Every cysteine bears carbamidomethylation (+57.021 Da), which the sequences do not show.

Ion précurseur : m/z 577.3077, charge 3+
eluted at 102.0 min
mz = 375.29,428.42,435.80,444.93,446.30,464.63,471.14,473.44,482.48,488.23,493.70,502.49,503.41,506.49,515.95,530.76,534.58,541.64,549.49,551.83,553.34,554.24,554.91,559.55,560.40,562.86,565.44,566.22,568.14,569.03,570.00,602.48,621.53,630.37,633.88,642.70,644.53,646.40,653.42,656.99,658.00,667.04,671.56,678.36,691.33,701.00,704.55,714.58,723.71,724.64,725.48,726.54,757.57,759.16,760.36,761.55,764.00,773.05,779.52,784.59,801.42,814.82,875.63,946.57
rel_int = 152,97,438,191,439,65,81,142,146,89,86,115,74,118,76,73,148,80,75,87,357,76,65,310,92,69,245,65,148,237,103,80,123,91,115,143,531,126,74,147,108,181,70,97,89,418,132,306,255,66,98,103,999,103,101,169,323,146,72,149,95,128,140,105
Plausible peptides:
#1 ANVDAVTLADNSLATVR, probability 99%
Mods: none
Formula: C72H124N22O27
Calculated monoisotopic mass: 1728.9006 Da
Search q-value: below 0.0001
Source protein: 5-methyltetrahydrofolate-homocysteine methyltransferase (metH, A0A0H3KAS5)
Protein positions: 348-364
Measured neutral mass: 1728.901 Da
Order taken from the database: A1-N2, D4-T7, D10-N11, T15-R17
Labelled peaks: y3 at 375.29, b9++ or y4-H2O at 428.42, y4 at 446.30, y10++ at 530.76, y5-H2O at 541.64, y5 at 559.55, y5 13C at 560.40, y6 at 646.40, b7-H2O at 653.42, b7 at 671.56, y14++ at 723.71, y15++ at 773.05, b8 at 784.59, y8 at 875.63, y9 at 946.57

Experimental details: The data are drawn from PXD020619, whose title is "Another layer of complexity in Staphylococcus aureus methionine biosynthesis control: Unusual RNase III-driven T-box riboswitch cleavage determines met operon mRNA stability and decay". Species: Staphylococcus aureus subsp. aureus str. Newman. Enzyme used for proteolysis: trypsin. Peptide fragmentation: CID. Fragment m/z values are accurate only to about 0.5.